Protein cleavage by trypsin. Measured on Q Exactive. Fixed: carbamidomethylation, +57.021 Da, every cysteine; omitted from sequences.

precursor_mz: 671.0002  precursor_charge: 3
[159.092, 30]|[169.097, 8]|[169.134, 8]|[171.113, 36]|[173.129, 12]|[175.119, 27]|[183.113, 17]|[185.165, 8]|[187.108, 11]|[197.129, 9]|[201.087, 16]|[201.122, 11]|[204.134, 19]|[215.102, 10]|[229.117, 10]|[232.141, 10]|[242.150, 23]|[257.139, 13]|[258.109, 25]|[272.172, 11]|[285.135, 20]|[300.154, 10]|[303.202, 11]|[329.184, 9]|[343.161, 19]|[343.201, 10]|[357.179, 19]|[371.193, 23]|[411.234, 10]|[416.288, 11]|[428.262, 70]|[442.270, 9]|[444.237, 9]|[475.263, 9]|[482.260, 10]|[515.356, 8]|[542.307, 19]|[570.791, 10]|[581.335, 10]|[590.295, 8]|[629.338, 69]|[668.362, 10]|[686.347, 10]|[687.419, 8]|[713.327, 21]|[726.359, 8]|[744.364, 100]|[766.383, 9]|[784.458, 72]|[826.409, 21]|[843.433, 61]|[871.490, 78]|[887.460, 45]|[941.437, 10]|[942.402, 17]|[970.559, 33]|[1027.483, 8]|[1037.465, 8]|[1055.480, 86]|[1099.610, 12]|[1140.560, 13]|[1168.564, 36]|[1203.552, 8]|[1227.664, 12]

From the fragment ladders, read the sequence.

The precursor m/z of 671.0002 at charge 3+ translates to a neutral mass of 2009.979 Da.

For the y series, read from the C-terminus and start from water plus a proton (19.018):
y1 175.119: +156.101 = R
y2 232.141: +57.022 = G
y4 428.262: +196.121 = a mass that would fit P + V
y5 542.307: +114.045 = N
y6 629.338: +87.031 = S
y7 744.364: +115.026 = D
y8 843.433: +99.069 = V
Interval from the last y ion to the full peptide (MH+): 1167.55 = a gap, left open

b series, reading in from the N-terminus, initial value a proton (1.007):
b2 171.113: +170.106 = a mass that would fit A + V, or G + L/I
b3 300.154: +129.041 = E
b? 713.327: +413.173 = a gap, left open
b? 826.409: +113.082 = L/I
b? 941.437: +115.028 = D
b? 1055.480: +114.043 = a mass that would fit N, or G + G
b? 1168.564: +113.084 = L/I

The steps fix <gap 170.106>E<gap 413.173>LD<gap 114.043>LVDSN<gap 196.121>GR, where a mass stands for residues that they leave open. Each L may be isoleucine.

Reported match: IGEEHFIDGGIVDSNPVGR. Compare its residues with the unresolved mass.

IG weighs 170.106, for the gap of 170.106.
EHF weighs 413.170, for the gap of 413.173.
GG weighs 114.043, for the gap of 114.043.
PV weighs 196.121, for the gap of 196.121.
Whole peptide: calculated 2009.981 Da, measured 2009.979.

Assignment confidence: 99%
Labelled peaks: y7 744.364, b10 1055.480, y4 428.262, y6 629.338, y8 843.433, b11 1168.564, b2 171.113, y1 175.119, b7 826.409, b6 713.327, internal-HF 285.135, y5 542.307, internal-IDGG 343.161, internal-HF-CO 257.139, internal-VD-CO 187.108, internal-ID-CO 201.122, internal-ID 229.117, y4-NH3 411.234, b8 941.437, b3 300.154, internal-VD 215.102, y2 232.141, internal-PV 197.129, a10 1027.483, b10-H2O 1037.465, internal-PV-CO 169.134, y7-H2O 726.359
Apparently also in the isolation window: IGAEVSPGDVLVGK (2+, m/z 670.87): y2 204.134, b3 242.150, y3 303.202, b4 371.193, y4 416.288, y5 515.356, y8 784.458, y9 871.490, y10 970.559, y13 1227.664